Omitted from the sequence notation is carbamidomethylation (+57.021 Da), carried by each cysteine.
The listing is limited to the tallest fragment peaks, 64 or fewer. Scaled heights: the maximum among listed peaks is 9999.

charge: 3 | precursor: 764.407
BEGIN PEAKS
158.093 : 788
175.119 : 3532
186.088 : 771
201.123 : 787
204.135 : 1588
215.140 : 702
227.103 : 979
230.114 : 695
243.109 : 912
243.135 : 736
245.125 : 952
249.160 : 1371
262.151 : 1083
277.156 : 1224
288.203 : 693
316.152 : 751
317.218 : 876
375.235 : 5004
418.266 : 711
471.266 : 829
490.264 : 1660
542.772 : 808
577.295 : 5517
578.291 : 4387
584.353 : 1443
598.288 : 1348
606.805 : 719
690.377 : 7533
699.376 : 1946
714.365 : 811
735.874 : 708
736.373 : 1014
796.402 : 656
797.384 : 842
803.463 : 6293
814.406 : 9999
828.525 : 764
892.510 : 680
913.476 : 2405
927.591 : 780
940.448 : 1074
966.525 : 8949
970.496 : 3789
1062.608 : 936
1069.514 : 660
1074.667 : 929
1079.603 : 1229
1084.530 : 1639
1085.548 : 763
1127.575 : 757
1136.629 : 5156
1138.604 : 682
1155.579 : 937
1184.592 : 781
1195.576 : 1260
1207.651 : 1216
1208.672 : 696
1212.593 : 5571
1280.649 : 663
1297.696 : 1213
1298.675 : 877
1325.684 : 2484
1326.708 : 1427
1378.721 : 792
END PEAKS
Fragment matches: no ion series assigned
Rank 1: none found

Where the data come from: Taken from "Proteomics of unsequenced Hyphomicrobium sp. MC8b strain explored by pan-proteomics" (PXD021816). Sample: Hyphomicrobium sp. MC8b. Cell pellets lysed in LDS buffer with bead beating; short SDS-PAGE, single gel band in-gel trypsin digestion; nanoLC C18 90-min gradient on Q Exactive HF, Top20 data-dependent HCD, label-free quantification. Experimental condition: strain: MC8b; material: cells; medium: mineral minimal medium; time: exponential phase; genome: PRJEB40967. Enzyme used for proteolysis: trypsin. The measurements were made on Q Exactive HF.